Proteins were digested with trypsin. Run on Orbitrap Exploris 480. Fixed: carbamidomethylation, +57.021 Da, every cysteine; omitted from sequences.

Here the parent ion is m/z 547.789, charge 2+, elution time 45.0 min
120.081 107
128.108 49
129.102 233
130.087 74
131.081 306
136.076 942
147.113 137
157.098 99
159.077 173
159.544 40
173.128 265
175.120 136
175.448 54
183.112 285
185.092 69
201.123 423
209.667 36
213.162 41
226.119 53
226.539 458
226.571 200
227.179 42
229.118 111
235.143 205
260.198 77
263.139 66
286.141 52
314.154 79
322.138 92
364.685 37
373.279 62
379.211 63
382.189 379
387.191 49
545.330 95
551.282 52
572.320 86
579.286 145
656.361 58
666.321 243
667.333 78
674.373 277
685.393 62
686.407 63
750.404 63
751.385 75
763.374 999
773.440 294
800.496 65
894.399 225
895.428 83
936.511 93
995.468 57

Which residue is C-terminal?
That is lysine (K).

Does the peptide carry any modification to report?
No modifications to list.

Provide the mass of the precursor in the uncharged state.
With 1.00728 as the proton mass, (m/z − 1.00728) × 2 = 1093.563 Da.

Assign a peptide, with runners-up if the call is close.
SAYVEGDILK, probability 0.99

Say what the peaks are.
129.10: y1-H2O+ | 130.09: y1-NH3+ | 131.08: a2+ | 136.08: imm Y | 147.11: y1+ | 159.08: b2+ | 260.20: y2+ | 286.14: internal-VEG | 322.14: b3+ | 373.28: y3+ | 545.33: y5+ | 656.36: y6-H2O+ | 674.37: y6+ | 773.44: y7+ | 936.51: y8+
Likely co-fragmented peptide: VTMPSAEFGR (2+, m/z 547.77): 175.12: y1+ | 201.12: b2+ | 379.21: y3+ | 579.29: y5+ | 666.32: y6+ | 763.37: y7+ | 995.47: y9+